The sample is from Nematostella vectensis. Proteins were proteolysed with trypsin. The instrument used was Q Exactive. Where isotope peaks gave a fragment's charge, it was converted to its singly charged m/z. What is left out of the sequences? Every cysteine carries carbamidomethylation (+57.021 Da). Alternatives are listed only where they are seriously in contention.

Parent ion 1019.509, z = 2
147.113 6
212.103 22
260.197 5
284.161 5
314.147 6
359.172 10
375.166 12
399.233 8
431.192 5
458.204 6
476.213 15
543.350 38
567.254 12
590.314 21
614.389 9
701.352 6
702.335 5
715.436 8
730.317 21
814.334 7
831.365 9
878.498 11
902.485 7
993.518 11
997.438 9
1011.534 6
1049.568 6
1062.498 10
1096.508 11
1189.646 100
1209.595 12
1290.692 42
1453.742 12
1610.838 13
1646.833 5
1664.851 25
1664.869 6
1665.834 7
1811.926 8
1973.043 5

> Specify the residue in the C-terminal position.
K = lysine.

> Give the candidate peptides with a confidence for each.
#1 EPFPNYTPVDYTAPSVLK: high, 99%

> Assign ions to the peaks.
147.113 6 y1
212.103 22 int(PN)
260.197 5 y2
284.161 5 int(PSV)
314.147 6 ?
359.172 10 int(FPN)
375.166 12 int(PNY)
399.233 8 ?
431.192 5 ?
458.204 6 ?
476.213 15 int(PNYT)
543.350 38 y5
567.254 12 b5-H2O
590.314 21 ?
614.389 9 y6
701.352 6 ?
702.335 5 ?
715.436 8 y7
730.317 21 b6-H2O
814.334 7 ?
831.365 9 b7-H2O
878.498 11 y8
902.485 7 ?
993.518 11 y9
997.438 9 ?
1011.534 6 ?
1049.568 6 ?
1062.498 10 ?
1096.508 11 ?
1189.646 100 y11
1209.595 12 ?
1290.692 42 y12
1453.742 12 ?
1610.838 13 ?
1646.833 5 y15-H2O
1664.851 25 y15
1664.869 6 ?
1665.834 7 ?
1811.926 8 y16
1973.043 5 ?